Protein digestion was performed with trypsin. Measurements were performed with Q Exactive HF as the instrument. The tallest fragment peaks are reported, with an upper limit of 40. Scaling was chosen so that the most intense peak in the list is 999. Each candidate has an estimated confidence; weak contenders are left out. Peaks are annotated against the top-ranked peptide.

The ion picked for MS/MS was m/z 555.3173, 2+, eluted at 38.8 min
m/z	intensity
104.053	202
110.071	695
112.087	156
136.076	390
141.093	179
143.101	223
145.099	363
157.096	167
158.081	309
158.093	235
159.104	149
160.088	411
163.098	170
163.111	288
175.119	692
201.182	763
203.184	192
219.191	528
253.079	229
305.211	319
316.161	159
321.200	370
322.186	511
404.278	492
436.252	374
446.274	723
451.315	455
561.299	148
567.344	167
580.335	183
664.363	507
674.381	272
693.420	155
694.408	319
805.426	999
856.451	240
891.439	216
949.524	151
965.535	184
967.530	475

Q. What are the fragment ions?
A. 104.05 is imm(M) | 112.09 is imm(R-17) | 158.09 is y1-17 | 175.12 is y1 | 305.21 is cleaved tag | 316.16 is y3-17 | 436.25 is b1 | 446.27 is y4 | 561.30 is y5 | 664.36 is b3 | 674.38 is y6

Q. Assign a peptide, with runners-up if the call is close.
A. (itraq8)-MLDITGR, probability 0.95

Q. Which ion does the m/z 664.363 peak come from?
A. The signal at m/z 664.363 corresponds to b3, namely the first 3 residues (MLD), charge 1+.

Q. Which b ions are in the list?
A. b1 and b3.

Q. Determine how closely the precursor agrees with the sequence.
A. Calc. m/z 555.3181, error -1.5 ppm.

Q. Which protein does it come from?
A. Uncharacterized protein (C7M84_021516, A0A3R7NKL7), residues 355 to 361 (other genes whose proteins hold it: 1).